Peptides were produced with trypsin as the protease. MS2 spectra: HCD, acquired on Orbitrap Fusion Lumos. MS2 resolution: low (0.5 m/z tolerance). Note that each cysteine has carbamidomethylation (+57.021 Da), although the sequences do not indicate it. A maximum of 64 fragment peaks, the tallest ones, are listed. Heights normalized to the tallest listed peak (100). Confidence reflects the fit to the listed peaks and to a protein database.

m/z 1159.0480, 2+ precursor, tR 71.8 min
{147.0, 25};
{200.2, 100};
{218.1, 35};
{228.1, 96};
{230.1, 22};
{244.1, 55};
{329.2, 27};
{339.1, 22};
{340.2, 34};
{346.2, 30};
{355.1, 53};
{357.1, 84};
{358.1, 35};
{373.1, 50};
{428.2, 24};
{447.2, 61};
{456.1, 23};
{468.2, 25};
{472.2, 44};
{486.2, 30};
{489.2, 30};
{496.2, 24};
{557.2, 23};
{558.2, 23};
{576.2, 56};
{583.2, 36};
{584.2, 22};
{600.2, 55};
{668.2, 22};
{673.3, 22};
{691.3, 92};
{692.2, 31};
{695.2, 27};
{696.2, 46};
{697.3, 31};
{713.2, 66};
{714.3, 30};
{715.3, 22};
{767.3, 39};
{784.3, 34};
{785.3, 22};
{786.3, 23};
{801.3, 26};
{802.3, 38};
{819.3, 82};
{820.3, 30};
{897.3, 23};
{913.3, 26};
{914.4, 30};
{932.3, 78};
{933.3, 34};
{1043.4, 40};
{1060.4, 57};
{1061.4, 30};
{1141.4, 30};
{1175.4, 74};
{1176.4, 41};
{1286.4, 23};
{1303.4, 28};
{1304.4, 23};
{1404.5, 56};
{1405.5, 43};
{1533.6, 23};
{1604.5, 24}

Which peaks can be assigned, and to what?
147.0 = y1 | 218.1 = y2 | 346.2 = y3 | 447.2 = y4 | 576.2 = y5 | 691.3 = y6 | 819.3 = y7 | 932.3 = y8 | 1060.4 = y9 | 1175.4 = y10 | 1303.4 = y11 | 1404.5 = y12 | 1533.6 = y13 | 228.1 = b2 | 357.1 = b3 | 472.2 = b4 | 600.2 = b5 | 713.2 = b6 | 784.3 = b7 | 913.3 = b8 | 558.2 = y5-H2O | 673.3 = y6-H2O | 801.3 = y7-H2O | 1286.4 = y11-NH3 | 339.1 = b3-H2O | 340.2 = b3-NH3 | 583.2 = b5-NH3 | 695.2 = b6-H2O | 696.2 = b6-NH3 | 200.2 = a2 or y2-H2O | 329.2 = a3 or y3-NH3 | 767.3 = b7-NH3 or y13++ | 914.4 = y8-H2O or y16-H2O++ | 692.2 = y6 13C | 714.3 = b6 13C | 785.3 = b7 13C | 820.3 = y7 13C | 933.3 = y8 13C | 1061.4 = y9 13C | 1176.4 = y10 13C | 1304.4 = y11 13C | 1405.5 = y12 13C

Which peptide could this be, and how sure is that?
- NLEDQLAETQDQLQDETQAK: 99%

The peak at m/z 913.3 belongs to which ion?
That peak, m/z 913.3, is b8: the first 8 residues (NLEDQLAE), charge 1+.

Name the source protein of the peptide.
Uncharacterized protein (A0A913XA20), residues 1308 to 1327.

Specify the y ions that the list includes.
y1, y2, y3, y4, y5, y6, y7, y8, y9, y10, y11, y12 and y13.

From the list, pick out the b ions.
b2, b3, b4, b5, b6, b7 and b8.